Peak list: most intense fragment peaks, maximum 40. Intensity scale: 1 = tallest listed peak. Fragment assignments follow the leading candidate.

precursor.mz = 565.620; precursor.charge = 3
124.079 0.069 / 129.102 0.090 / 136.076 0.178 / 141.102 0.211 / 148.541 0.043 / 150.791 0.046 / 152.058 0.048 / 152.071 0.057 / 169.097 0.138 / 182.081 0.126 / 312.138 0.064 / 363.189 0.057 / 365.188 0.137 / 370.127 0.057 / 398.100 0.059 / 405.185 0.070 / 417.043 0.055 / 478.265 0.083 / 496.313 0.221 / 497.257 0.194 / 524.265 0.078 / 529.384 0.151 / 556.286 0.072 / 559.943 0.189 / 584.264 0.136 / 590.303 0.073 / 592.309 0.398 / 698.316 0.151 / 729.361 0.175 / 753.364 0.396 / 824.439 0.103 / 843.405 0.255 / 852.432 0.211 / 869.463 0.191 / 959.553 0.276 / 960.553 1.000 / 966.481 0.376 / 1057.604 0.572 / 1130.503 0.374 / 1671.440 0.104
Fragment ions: 136.08 = Imm-Y, 365.19 = y6²⁺, 478.27 = y4, 559.94 = precursor-NH3³⁺, 590.30 = b5, 592.31 = y5, 729.36 = y6, 753.36 = b6, 824.44 = a7, 843.41 = y7, 852.43 = b7, 966.48 = b8
ID: NGRVYYVNHNTRTT
Conf.: probable, 90%
Modifications: none
Elemental formula: C72H111N25O23
Backbone bonds with an ion: 6 of 13
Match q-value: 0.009
Species: Homo sapiens
Precursor neutral mass: 1693.838 Da
Order not fixed by the main ion series: N1-Y5, T11-T14

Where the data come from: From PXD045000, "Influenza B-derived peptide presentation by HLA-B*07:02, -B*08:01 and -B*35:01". Origin (species): Homo sapiens. Conditions of this sample: strain: C1R.B*35:01; material: B-lymphoblastoid cells; genotype: transfected with HLA-B*35:01; treatment: uninfected; extract: HLA class I peptides immunopurified with W6/32 antibody; fraction: pool 7. The peptides went into the measurement without being digested by a protease. Instrument = Q Exactive.